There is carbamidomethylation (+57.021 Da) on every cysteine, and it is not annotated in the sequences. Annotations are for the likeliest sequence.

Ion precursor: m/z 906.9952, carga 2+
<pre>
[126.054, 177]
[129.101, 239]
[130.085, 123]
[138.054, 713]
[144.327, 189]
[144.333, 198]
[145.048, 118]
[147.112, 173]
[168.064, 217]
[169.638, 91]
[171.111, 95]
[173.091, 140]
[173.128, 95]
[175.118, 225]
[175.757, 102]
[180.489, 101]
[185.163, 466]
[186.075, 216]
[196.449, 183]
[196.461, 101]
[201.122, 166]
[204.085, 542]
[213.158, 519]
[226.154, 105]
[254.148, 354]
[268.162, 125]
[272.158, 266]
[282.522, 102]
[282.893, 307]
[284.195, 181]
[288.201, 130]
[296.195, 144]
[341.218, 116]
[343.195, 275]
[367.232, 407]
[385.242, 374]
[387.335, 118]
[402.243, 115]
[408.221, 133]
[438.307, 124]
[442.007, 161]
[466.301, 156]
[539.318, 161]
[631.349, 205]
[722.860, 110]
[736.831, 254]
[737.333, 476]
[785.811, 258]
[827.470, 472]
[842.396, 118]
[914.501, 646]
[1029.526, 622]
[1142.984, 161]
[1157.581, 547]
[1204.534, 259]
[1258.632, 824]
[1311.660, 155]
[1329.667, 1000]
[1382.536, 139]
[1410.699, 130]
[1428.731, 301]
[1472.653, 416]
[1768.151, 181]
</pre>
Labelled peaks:
mz,ion
171.111,internal VA
173.091,internal AT
173.128,internal TV-CO
175.118,y1
185.163,a2
201.122,internal TV
213.158,b2
254.148,internal VAT-H2O
272.158,internal VAT
284.195,b3
343.195,internal ATVA
367.232,b4-H2O
385.242,b4
402.243,y3
466.301,b5-H2O
631.349,y5
827.470,y7
914.501,y8
1029.526,y9
1157.581,y10
1258.632,y11
1311.660,y12-H2O
1329.667,y12
1428.731,y13
Call: LVATVATQDSPVQTQVR
ID confidence: 99%
Modified residues: none; Molecular formula: C77H133N23O27; Calculated mass: 1811.9741 Da; Mass error: +0.9 ppm; Explained intensity: 53%; Backbone bonds with an ion: 12 of 16; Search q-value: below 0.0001; Protein match: Probable RNA polymerase II nuclear localization protein SLC7A6OS (slc7a6os, A0A671TG78); Protein positions: 56-72; Observed mass: 1811.976 Da

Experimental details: The sample comes from Sparus aurata. Recorded for this sample: material: skin mucus; treatment: repeated net-handling. Digestion enzyme: trypsin. Measurements were performed with Q Exactive as the instrument.